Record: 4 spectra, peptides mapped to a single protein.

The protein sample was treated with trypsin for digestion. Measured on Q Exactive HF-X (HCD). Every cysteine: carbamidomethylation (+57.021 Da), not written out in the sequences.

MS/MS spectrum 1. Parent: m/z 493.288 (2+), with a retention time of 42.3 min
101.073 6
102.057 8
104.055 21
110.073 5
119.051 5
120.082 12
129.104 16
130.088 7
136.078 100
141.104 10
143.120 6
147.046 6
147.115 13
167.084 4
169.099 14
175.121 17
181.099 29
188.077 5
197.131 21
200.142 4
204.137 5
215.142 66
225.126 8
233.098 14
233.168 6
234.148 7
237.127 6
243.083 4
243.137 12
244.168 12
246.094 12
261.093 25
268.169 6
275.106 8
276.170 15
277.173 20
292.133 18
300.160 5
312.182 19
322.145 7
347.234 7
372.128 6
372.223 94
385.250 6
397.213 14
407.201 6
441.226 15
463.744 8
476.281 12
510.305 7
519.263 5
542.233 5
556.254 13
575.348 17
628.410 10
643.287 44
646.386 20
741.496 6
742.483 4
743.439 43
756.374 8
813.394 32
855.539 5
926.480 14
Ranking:
#1 ELPAVEISK - 99%
Fragment annotation:
a1: 102.057
y1-H2O: 129.104
y1-NH3: 130.088
y1: 147.115
a2: 215.142
b2-H2O: 225.126
y2: 234.148
b2: 243.137
int. PAV: 268.169
int. AVE: 300.160
y3: 347.234
y7 2+: 372.223
int. PAVE: 397.213
y4: 476.281
y5: 575.348
y6: 646.386
y7: 743.439
Likely also present: YQMELGLSDEHR/3 at m/z 493.24, with y1 175.121, b2 292.133, y2 312.182, y3 441.226, y4 556.254, y5 643.287, y6 756.374, y7 813.394, y8 926.480

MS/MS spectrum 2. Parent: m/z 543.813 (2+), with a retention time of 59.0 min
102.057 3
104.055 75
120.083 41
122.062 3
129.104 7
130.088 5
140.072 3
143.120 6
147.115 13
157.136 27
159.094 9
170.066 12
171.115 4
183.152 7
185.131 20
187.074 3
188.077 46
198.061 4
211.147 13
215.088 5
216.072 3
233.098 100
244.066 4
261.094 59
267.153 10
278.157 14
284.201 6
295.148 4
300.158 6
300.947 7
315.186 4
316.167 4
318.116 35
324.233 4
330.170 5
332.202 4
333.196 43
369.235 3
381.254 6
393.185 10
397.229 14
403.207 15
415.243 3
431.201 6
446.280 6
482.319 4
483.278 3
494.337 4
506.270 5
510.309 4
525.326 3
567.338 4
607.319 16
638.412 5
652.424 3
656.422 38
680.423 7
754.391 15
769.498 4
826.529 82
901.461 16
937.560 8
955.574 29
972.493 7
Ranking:
#1 MEGILPLWK - 99%
Fragment annotation:
E immonium: 102.057
M immonium: 104.055
y1-H2O: 129.104
y1-NH3: 130.088
int. GI-CO: 143.120
y1: 147.115
W immonium: 159.094
int. GI: 171.115
int. LP-CO: 183.152
int. EG: 187.074
int. LP: 211.147
a2: 233.098
b2: 261.094
int. GIL: 284.201
int. EGI: 300.158
y2-H2O: 315.186
y2-NH3: 316.167
b3: 318.116
int. ILP: 324.233
y2: 333.196
int. GILP: 381.254
int. PLW: 397.229
a4: 403.207
b4: 431.201
y3: 446.280
y4-H2O: 525.326
y5: 656.422
y7: 826.529
y8-H2O: 937.560
y8: 955.574
Likely also present: LAFFTIDMK/2 at m/z 543.30, with b2 185.131, y2 278.157, b3 332.202, y3 393.185, y4 506.270, y5 607.319, y6 754.391, y7 901.461, y8 972.493

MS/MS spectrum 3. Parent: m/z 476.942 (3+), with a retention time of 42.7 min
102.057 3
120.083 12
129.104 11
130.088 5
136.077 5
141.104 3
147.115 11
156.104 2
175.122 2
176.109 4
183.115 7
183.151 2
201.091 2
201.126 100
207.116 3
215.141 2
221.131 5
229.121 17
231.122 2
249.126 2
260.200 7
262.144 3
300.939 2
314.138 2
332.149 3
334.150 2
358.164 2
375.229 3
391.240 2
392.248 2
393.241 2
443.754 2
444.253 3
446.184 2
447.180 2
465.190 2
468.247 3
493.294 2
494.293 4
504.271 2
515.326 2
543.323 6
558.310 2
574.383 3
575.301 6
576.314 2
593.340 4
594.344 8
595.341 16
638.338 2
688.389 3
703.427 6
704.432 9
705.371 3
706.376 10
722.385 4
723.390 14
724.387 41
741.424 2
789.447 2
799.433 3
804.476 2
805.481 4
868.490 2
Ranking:
#1 KVSEVPTIAEIDK - 99%
Fragment annotation:
E immonium: 102.057
y1-H2O: 129.104
y1-NH3: 130.088
y1: 147.115
y2: 262.144
y3: 375.229
y8 2+: 443.754
b4: 444.253
y4: 504.271
a5: 515.326
b5: 543.323
b7: 741.424
y7: 789.447
y8-H2O: 868.490
Likely also present: DLETTMIK/2 at m/z 475.75, with b2 229.121, y2 260.200, b3 358.164, y3 391.240, y5 593.340, y6 722.385

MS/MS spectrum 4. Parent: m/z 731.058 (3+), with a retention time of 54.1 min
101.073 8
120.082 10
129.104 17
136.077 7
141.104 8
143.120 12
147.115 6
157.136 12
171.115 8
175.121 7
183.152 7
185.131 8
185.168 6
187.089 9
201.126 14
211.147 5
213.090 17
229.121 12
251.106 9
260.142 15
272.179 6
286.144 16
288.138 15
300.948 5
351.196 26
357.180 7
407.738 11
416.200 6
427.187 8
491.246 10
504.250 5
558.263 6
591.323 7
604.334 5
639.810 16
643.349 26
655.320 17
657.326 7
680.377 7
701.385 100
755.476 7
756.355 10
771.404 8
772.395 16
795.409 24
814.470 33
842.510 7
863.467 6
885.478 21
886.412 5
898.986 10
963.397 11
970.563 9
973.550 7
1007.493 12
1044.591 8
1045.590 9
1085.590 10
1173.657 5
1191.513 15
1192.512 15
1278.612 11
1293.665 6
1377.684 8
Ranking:
#1 IGHTGTLDPDVDGVLPICVGR - 99%
Fragment annotation:
a2: 143.120
b2: 171.115
y1: 175.121
int. LP-CO: 183.152
int. LD-CO: 201.126
int. LP: 211.147
int. DP: 213.090
int. LD: 229.121
y6 2+: 351.196
y7 2+: 407.738
int. DPDV: 427.187
y4: 491.246
b10 2+: 504.250
y5: 604.334
b13 2+: 639.810
b7: 680.377
y6: 701.385
b8: 795.409
y7: 814.470
y9: 970.563
b10: 1007.493
y10: 1085.590
b13: 1278.612
b14: 1377.684

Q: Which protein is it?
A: tRNA pseudouridine synthase B (truB, A0AAW9K0R4, Carnobacterium maltaromaticum).

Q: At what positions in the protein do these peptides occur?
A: MEGILPLWK (1-9), IGHTGTLDPDVDGVLPICVGR (31-51), KVSEVPTIAEIDK (90-102), ELPAVEISK (240-248).

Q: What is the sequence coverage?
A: Sequence coverage: 52/306 residues, 17%.